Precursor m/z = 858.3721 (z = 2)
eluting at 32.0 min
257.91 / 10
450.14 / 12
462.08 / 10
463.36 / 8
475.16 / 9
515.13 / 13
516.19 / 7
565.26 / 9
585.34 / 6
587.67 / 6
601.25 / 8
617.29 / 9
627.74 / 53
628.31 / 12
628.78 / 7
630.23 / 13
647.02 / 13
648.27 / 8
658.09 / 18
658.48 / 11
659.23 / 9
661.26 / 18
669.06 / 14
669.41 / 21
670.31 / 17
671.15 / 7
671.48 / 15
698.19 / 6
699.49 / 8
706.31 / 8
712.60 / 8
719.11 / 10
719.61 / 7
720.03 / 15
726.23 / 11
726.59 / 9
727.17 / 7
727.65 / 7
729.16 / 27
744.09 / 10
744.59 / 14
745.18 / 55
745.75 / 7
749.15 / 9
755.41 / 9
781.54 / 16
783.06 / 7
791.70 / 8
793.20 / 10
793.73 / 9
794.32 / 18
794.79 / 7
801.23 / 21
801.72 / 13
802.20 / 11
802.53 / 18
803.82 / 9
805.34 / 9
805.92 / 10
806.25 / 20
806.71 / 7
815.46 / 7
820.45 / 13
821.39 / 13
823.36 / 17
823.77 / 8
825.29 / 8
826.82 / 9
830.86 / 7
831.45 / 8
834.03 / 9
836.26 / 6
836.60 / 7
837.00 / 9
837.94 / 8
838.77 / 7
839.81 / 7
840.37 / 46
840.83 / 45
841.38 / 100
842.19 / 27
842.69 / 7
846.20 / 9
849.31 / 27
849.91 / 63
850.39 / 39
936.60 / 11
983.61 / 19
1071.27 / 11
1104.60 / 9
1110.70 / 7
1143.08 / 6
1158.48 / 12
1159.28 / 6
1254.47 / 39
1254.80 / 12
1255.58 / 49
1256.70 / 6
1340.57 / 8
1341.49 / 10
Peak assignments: {"565.26": "y5", "781.54": "y7 +SE", "983.61": "y9 +SD", "1254.47": "y12 +PSS", "627.74": "y12++", "820.45": "b8"}
Plausible peptides:
1. IFNSPSSSDSEDSSTR | high
PTMs: none | Chemical formula: C68H106N20O32 | Calculated monoisotopic mass: 1714.7282 Da | Precursor error: +0.8 ppm | Matched intensity: 10% | Backbone bonds with an ion: 5 of 15

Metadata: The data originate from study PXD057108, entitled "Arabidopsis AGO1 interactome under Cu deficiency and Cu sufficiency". The sample under study is from Arabidopsis thaliana. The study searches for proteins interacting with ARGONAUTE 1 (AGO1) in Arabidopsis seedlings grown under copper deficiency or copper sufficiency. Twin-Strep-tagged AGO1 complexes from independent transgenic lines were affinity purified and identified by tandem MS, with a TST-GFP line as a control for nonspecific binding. Recorded for this sample: strain: Col-0; material: seedlings; time: 12 days growth; extract: Strep-Tactin affinity purification of TST-AGO1 complexes. Protease: trypsin. The instrument was Orbitrap Fusion, and the fragmentation method was CID. Fragment m/z values are accurate only to about 0.5.